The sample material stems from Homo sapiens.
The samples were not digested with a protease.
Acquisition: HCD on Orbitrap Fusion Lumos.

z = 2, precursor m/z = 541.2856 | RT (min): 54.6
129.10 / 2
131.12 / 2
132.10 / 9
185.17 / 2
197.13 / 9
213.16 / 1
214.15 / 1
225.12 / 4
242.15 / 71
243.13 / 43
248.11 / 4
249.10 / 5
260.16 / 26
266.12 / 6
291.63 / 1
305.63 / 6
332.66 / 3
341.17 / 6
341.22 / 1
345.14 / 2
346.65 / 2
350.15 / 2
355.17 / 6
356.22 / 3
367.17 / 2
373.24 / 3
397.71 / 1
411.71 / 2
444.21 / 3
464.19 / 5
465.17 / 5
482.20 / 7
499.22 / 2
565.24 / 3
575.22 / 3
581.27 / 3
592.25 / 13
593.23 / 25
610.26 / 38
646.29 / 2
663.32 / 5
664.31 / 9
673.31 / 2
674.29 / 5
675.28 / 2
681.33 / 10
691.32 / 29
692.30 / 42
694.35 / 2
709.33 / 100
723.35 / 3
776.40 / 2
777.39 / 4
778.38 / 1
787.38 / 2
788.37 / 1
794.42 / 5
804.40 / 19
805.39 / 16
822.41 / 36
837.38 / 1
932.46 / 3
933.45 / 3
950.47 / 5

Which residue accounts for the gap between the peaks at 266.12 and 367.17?
For a gap of 101.05, the match is threonine (T), with residue mass 101.05.

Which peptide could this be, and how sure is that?
QHTDQVIQL
Est. probability: 99%

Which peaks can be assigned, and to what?
b6+ = 709.33, y2-H2O+ = 242.15, y2-NH3+ = 243.13, b6-NH3+ = 692.30, b5+ = 610.26, b7+ = 822.41, b6-H2O+ = 691.32, y2+ = 260.16, b5-NH3+ = 593.23, b7-H2O+ = 804.40, b5-H2O+ = 592.25, a6+ = 681.33, y1+ = 132.10, b4+ = 482.20, b2+ = 266.12, b5++ = 305.63, b6++ = 355.17, a7+ = 794.42, b2-NH3+ = 249.10, b4-H2O+ = 464.19, b4-NH3+ = 465.17, b8+ = 950.47, b2-H2O+ = 248.11, y3+ = 373.24, b8-H2O+ = 932.46, y3-NH3+ = 356.22, int. TDQV = 444.21, b3+ = 367.17, b3-NH3+ = 350.15, int. TDQ = 345.14, b7++ = 411.71, b6-NH3++ = 346.65, int. VI-CO = 185.17, int. QVI = 341.22, int. VI = 213.16

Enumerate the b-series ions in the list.
b2, b3, b4, b5, b6, b7 and b8.

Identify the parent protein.
Cytochrome P450 4A11 (CYP4A11, Q02928), residues 261 to 269 (other genes whose proteins hold it: 1).